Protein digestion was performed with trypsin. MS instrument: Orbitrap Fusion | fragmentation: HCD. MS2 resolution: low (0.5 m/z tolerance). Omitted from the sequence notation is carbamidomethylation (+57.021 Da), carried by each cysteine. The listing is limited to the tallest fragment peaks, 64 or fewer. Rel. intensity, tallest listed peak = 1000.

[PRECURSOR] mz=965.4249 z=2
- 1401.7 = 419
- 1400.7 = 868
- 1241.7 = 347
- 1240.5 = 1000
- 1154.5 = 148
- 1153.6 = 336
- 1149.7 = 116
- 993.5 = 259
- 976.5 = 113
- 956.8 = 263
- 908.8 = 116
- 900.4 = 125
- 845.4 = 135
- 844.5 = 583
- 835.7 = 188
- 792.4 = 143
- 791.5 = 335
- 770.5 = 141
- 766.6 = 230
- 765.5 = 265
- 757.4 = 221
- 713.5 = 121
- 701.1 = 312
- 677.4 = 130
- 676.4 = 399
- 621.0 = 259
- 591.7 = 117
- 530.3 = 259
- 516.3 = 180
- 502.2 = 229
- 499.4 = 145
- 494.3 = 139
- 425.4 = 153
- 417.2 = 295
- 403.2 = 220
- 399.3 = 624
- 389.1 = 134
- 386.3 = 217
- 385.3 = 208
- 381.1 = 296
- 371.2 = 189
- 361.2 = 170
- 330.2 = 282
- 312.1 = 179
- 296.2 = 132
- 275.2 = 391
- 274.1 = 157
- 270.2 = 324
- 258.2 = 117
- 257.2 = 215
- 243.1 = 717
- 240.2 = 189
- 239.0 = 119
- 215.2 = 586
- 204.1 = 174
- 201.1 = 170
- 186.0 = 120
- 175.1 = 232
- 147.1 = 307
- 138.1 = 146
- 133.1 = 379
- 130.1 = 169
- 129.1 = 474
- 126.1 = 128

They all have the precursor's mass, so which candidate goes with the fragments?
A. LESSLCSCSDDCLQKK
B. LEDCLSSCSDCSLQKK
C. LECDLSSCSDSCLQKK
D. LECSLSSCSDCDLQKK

The answer is A.

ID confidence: 0.99
Fragment assignments: 1240.5 -> y10; 1400.7 -> y11; 243.1 -> b2; 399.3 -> b4-H2O; 215.2 -> a2; 844.5 -> y14++; 129.1 -> y1-H2O; 1401.7 -> y11 isotope; 676.4 -> y5; 275.2 -> y2; 1241.7 -> y10 isotope; 1153.6 -> y9; 791.5 -> y6; 701.1 -> y11++; 147.1 -> y1; 417.2 -> b4; 330.2 -> b3; 621.0 -> y10++; 530.3 -> b5; 993.5 -> y8; 757.4 -> y12++; 403.2 -> y3; 386.3 -> y3-NH3; 257.2 -> y2-H2O; 385.3 -> y3-H2O; 516.3 -> y4; 312.1 -> b3-H2O; 1154.5 -> y9 isotope; 499.4 -> y4-NH3; 792.4 -> y6 isotope; 389.1 -> a4; 677.4 -> y5 isotope; 976.5 -> y8-NH3